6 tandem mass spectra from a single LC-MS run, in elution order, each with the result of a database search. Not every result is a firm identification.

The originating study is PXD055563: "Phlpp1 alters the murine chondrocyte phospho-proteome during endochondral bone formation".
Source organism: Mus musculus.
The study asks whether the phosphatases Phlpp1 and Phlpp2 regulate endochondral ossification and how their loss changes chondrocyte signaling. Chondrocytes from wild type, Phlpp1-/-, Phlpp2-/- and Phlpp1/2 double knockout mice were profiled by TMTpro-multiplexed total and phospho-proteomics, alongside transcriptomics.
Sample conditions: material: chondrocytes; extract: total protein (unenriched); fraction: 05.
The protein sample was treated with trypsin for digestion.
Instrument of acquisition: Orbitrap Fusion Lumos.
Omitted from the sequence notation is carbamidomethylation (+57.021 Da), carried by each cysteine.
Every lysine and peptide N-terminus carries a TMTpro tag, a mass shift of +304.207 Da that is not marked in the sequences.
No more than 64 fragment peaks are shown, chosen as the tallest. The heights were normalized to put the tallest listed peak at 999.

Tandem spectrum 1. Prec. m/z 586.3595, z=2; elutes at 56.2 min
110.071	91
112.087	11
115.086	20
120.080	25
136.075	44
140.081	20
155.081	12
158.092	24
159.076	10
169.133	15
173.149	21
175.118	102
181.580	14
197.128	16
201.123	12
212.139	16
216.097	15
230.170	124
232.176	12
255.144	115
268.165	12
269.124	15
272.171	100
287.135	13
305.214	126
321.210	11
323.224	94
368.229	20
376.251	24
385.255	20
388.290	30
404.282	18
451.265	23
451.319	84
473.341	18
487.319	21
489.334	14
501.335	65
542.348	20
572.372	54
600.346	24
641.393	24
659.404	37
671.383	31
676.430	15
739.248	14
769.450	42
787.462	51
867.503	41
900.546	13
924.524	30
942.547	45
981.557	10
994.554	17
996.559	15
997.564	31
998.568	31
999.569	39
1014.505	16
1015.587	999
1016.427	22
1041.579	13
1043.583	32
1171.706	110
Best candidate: PVASQLPR (85%)
Elemental formula: C46[13C]7H91N13[15N]2O14; Residues the ladder does not order: P1-V2
Interpreted peaks:
* 112.087 = imm. R-NH3
* 158.092 = y1-NH3
* 175.118 = y1
* 255.144 = y2-NH3
* 269.124 = int ASQ-H2O
* 272.171 = y2
* 287.135 = int ASQ
* 305.214 = cleaved tag
* 368.229 = y3-NH3
* 385.255 = y3
* 473.341 = a2
* 501.335 = b2
* 572.372 = b3
* 600.346 = y5
* 641.393 = b4-H2O
* 659.404 = b4
* 671.383 = y6
* 769.450 = b5-H2O
* 787.462 = b5
* 900.546 = b6
* 1171.706 = precursor

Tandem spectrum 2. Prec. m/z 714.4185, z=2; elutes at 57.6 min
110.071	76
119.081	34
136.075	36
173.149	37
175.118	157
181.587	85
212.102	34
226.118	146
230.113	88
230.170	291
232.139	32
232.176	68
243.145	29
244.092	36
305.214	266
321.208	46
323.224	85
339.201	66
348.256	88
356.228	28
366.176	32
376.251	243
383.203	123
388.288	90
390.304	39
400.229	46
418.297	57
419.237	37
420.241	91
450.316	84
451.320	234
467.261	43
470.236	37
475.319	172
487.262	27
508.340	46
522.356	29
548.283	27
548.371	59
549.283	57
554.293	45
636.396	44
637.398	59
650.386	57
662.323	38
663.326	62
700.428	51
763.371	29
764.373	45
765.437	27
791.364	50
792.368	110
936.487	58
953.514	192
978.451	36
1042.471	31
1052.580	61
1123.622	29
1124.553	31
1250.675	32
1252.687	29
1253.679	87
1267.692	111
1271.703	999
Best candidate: AVPQLQSPQR (90%)
Elemental formula: C56[13C]7H107N17[15N]2O18; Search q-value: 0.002; From protein: Disintegrin and metalloproteinase domain-containing protein 12 (Adam12, Q61824); Residues the ladder does not order: P3-Q4, L5-Q6, P8-Q9
Interpreted peaks:
* 175.118 = y1
* 305.214 = cleaved tag
* 339.201 = int PQL
* 348.256 = a1
* 376.251 = b1
* 383.203 = y3-NH3
* 400.229 = y3
* 467.261 = int PQLQ
* 470.236 = y4-NH3
* 475.319 = b2
* 487.262 = y4
* 554.293 = int PQLQS
* 700.428 = b4
* 936.487 = y8-NH3
* 953.514 = y8
* 1052.580 = y9

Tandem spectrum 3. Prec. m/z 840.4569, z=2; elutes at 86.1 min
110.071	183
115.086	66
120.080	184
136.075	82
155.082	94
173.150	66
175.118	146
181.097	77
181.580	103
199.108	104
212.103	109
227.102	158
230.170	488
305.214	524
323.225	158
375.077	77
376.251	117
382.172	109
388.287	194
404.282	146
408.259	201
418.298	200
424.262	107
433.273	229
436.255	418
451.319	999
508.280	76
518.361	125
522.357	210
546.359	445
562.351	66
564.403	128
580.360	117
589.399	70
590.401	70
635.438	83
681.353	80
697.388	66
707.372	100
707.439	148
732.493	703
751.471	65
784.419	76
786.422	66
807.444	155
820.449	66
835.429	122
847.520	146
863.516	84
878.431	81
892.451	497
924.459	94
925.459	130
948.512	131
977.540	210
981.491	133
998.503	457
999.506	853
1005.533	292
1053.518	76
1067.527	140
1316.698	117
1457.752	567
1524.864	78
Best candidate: no peptide assigned

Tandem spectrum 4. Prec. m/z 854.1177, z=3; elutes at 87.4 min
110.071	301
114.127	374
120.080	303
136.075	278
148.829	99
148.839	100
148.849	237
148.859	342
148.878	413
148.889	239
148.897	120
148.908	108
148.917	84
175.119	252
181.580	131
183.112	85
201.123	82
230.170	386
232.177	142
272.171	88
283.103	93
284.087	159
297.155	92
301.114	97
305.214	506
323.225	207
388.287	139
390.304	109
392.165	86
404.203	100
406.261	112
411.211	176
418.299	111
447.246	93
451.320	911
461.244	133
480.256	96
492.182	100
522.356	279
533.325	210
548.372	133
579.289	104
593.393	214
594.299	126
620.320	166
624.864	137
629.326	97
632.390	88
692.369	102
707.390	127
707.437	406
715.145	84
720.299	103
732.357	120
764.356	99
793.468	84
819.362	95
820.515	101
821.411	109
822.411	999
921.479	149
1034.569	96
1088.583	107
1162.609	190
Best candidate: no confident match

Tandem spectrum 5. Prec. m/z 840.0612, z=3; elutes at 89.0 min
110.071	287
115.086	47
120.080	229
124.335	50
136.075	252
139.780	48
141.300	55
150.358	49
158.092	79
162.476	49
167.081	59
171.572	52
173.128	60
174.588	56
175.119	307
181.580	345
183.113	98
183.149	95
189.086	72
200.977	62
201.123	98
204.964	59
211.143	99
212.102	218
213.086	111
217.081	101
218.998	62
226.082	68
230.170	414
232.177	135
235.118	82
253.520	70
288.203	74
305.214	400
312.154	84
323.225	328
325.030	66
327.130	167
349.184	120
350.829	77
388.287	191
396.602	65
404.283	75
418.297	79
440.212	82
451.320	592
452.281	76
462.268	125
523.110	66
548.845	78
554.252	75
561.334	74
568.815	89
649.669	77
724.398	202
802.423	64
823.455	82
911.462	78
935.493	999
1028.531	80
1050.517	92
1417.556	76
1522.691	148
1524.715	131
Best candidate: none found

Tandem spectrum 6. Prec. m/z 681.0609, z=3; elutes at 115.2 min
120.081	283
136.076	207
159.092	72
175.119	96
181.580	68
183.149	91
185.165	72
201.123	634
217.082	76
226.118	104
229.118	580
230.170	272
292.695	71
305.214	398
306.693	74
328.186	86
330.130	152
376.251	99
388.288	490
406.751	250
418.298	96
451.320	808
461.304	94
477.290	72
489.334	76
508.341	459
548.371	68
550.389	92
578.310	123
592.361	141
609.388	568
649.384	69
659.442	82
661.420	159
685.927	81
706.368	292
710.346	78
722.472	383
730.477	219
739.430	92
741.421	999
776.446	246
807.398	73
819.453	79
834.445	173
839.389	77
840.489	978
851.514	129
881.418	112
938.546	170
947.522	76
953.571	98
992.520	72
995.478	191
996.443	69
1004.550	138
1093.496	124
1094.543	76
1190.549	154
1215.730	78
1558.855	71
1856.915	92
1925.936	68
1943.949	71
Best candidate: none found
A peptide near this m/z would explain some peaks: SISFIPPDGEFELMR, charge 3, m/z 681.36; its peaks: y1 175.119, b3 592.361, b4 739.430, y7 881.418, y8 996.443, y9 1093.496, y10 1190.549